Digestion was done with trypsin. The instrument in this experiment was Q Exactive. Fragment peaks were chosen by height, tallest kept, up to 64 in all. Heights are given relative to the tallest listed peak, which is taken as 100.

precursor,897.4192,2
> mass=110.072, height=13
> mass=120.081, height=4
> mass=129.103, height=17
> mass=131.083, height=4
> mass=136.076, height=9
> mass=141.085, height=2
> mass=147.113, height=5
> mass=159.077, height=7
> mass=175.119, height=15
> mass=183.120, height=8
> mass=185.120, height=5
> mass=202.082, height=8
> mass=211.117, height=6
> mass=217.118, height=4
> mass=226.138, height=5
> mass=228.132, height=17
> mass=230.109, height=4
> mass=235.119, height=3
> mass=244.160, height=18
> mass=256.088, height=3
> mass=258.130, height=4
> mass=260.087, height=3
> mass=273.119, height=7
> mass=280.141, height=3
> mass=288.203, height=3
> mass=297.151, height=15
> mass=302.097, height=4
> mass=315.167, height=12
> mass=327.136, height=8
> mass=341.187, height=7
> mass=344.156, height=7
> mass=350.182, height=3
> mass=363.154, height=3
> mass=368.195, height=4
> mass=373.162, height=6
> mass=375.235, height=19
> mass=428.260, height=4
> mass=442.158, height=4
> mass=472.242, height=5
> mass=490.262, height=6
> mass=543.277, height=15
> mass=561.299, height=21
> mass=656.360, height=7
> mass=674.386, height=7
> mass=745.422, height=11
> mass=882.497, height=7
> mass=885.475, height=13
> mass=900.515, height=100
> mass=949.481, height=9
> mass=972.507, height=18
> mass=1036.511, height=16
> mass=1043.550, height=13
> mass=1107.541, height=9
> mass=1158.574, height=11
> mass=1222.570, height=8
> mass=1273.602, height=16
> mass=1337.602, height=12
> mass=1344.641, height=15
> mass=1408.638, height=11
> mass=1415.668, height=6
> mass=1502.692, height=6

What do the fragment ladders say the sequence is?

The precursor has m/z 897.4192 and charge 2+, which gives a neutral mass of 1792.824 Da.

The y ladder begins at 19.018 (water plus a proton) and is read from the C-terminus:
y1 175.119: +156.101 = R
y2 288.203: +113.084 = L/I
y3 375.235: +87.032 = S
y4 490.262: +115.027 = D
y5 561.299: +71.037 = A
y6 674.386: +113.087 = L/I
y7 745.422: +71.036 = A
y9 949.481: +204.059 = possibly G + M(+15.99) (order not shown)
y10 1036.511: +87.030 = S
y11 1107.541: +71.030 = A
y12 1222.570: +115.029 = D
y13 1337.602: +115.032 = D
y14 1408.638: +71.036 = A
Intact peptide (MH+) less the final y ion: 385.19 = a gap of unknown composition

From a start of one proton (1.007), the b ions read from the N-terminal end:
b2 228.132: +227.125 = possibly A + R, or L/I + N, or Q + V (order not shown)
b3 315.167: +87.035 = S

b 315.167 plus y 1408.638 differs from the neutral mass plus two protons by 71.03 = A

Together the steps give {227.125}SAADDAS{204.059}ALADSLR, with each open stretch written as its mass. L is written for L/I.

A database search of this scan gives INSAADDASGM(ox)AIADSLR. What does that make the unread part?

- IN: calculated 227.127, observed 227.125
- GM(ox): calculated 204.057, observed 204.059
The peptide's calculated mass is 1792.826 Da.

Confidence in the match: 99%
Peak labels: y5 = 561.299, y3 = 375.235, y10-CH4SO = 972.507, b2 = 228.132, y10 = 1036.511, y13-CH4SO = 1273.602, y14-CH4SO = 1344.641, b3-H2O = 297.151, y1 = 175.119, y9-CH4SO = 885.475, y11-CH4SO = 1043.550, y13 = 1337.602, b3 = 315.167, y12-CH4SO = 1158.574, y14 = 1408.638, y7 = 745.422, y9 = 949.481, y11 = 1107.541, y12 = 1222.570, int NSAA = 344.156, int NSA = 273.119, y6 = 674.386, y4 = 490.262, y15-CH4SO = 1415.668, b4-H2O = 368.195, int ADD = 302.097, y2 = 288.203